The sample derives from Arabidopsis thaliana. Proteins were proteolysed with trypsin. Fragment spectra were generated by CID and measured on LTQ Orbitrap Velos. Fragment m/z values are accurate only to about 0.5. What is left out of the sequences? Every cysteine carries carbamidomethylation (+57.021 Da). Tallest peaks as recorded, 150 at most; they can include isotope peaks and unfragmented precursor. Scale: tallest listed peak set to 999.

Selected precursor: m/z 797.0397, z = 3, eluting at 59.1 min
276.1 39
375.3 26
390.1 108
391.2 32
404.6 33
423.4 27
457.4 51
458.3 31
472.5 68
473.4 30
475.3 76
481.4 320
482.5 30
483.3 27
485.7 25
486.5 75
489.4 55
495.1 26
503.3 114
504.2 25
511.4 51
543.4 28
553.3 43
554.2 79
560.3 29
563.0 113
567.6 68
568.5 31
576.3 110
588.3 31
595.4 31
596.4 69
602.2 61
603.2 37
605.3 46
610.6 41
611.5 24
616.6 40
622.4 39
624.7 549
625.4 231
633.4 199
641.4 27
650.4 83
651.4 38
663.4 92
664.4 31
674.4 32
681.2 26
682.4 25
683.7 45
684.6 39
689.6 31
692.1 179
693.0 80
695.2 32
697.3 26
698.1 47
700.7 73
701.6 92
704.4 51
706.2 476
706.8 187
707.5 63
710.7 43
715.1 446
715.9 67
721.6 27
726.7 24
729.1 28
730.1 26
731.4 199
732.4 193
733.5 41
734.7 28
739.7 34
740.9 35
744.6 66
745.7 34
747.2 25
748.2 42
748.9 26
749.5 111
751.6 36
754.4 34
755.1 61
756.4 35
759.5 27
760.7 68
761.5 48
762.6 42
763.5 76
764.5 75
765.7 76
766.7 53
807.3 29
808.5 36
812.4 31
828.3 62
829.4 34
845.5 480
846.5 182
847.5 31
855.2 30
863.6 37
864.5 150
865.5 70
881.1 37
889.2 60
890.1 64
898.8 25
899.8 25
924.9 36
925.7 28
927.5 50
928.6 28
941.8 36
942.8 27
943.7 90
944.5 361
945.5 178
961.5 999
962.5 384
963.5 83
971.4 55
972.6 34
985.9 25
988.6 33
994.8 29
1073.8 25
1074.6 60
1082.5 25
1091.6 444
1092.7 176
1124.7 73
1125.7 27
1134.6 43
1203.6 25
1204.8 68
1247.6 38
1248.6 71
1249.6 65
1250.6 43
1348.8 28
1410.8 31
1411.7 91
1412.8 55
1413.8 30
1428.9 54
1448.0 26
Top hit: QPHHLPDYYNYPSNSSSLNR [99%]
Mods: none
Elemental formula: C105H149N31O34
Calculated monoisotopic mass: 2388.0883 Da
Error: +3.7 ppm
Bonds covered: 7 of 19
Peak assignments: 489.4 (y4) | 576.3 (y5) | 663.4 (y6) | 864.5 (y8) | 961.5 (y9) | 481.4 (y9^2) | 563.0 (y10^2) | 701.6 (y12^2) | 988.6 (b8) | 633.4 (b10^2) | 715.1 (b11^2) | 944.5 (y9-NH3) | 1411.7 (b11-NH3) | 706.2 (b11-H2O^2) | 624.7 (b10-H2O^2 or b10-NH3^2) | 664.4 (y6+i) | 865.5 (y8+i) | 962.5 (y9+i) | 1412.8 (b11-NH3+i)